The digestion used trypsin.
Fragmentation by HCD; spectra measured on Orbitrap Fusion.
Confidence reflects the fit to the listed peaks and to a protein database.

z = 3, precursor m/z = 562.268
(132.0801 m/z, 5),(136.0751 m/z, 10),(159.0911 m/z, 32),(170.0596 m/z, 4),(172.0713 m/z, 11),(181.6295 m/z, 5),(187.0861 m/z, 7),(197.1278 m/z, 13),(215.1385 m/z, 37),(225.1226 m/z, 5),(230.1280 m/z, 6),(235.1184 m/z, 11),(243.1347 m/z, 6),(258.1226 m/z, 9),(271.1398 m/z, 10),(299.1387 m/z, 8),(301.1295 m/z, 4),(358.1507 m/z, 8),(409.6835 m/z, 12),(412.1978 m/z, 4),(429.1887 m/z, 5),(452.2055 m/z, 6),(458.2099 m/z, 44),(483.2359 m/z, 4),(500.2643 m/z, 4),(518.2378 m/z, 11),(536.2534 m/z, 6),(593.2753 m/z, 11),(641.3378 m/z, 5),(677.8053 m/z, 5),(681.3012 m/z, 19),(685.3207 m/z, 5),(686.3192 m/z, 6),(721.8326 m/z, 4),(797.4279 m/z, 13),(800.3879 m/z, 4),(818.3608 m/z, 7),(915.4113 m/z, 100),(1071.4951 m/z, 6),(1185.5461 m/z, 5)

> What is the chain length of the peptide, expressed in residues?
Length: 14 residues.

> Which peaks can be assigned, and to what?
| m/z | ion |
|---|---|
| 518.2378 | y4 |
| 681.3012 | y5 +Y |
| 818.3608 | y6 +H |
| 409.6835 | y6(2+) |
| 915.4113 | y7 +P |
| 458.2099 | y7(2+) |
| 1071.4951 | y9 +GV |
| 536.2534 | y9(2+) |
| 1185.5461 | y10 +N |
| 593.2753 | y10(2+) |
| 686.3192 | y11(2+) +W |
| 721.8326 | y12(2+) +A |
| 243.1347 | b2 +EL |
| 677.8053 | y11-NH3(2+) |
| 225.1226 | b2-H2O |
| 215.1385 | a2 |
| 172.0713 | int NG |
| 197.1278 | int VP |
| 230.1280 | int AW-CO |
| 235.1184 | int PH |
| 258.1226 | int AW |
| 271.1398 | int NGV |
| 301.1295 | int WN |
| 358.1507 | int WNG |
| 429.1887 | int AWNG |
| 685.3207 | int PHYMR |
| 136.0751 | Imm-Y |
| 159.0911 | Imm-W |

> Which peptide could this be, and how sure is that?
ELAWNGVPHYMRPD
Probability: 99%

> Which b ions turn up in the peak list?
b2.

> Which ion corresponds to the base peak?
m/z 915.4113 is due to y7, that is, the last 7 residues (PHYMRPD), charge 1+.

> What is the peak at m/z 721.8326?
The annotation at m/z 721.8326 is y12(2+), which stands for the last 12 residues (AWNGVPHYMRPD), charge 2+.

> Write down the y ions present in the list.
y4, y5, y6, y7, y9, y10, y11 and y12.